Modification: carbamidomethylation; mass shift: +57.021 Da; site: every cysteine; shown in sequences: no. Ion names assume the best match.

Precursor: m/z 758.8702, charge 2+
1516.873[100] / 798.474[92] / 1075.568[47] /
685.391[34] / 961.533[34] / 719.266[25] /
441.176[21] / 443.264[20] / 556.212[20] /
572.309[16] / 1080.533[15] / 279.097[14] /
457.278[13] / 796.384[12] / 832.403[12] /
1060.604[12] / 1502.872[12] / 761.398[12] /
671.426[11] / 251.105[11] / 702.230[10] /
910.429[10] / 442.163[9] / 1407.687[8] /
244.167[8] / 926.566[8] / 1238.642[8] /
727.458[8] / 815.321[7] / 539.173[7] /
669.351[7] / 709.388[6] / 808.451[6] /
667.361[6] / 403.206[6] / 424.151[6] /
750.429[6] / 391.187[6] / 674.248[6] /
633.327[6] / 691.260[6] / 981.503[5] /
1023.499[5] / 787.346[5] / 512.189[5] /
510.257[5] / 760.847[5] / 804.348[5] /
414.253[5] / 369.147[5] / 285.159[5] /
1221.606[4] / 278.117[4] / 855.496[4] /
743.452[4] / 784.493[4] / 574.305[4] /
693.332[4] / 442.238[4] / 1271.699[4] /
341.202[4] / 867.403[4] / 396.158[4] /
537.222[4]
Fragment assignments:
y2: 244.167
y4: 443.264
y5: 572.309
y6: 685.391
y7: 798.474
y8: 961.533
y9: 1075.568
y10: 1238.642
b2: 279.097
b3: 442.163
b4: 556.212
b5: 719.266
y10-NH3: 1221.606
b3-H2O: 424.151
b4-NH3: 539.173
b5-NH3: 702.230
b6-NH3: 815.321
a2: 251.105
internal YN: 278.117
internal YYN: 441.176
Best hit: DYYNYIIEAQPK
Probability correct: 0.99
Chemical formula: C71H101N15O22 | Calculated monoisotopic mass: 1515.7246 Da | Intensity explained: 51% | Source protein: CoA-binding domain-containing protein (SAMN05444388_103353, A0A1M5L646) | Protein positions: 72-83 | Species: Flavobacterium johnsoniae | Residues the ladder does not order: D1-Y2, A9-Q10, P11-K12
Probably co-isolated: KVGETAFTILPNVK [z=2] - y4 457.278, y7 784.493, b10 1060.604, b12 1271.699

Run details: Species of origin: Flavobacterium johnsoniae. Outer membrane fractions of Flavobacterium johnsoniae wild type and lolA1 or lolB1 deletion strains grown in rich CYE medium were compared by label-free proteomics. The aim was to see which outer membrane proteins and lipoproteins, especially gliding and Type IX secretion components, depend on LolA1 and LolB1. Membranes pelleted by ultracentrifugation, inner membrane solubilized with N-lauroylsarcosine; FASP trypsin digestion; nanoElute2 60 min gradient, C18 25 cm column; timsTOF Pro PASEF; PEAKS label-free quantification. Protease used: trypsin. Acquisition was done on timsTOF Pro.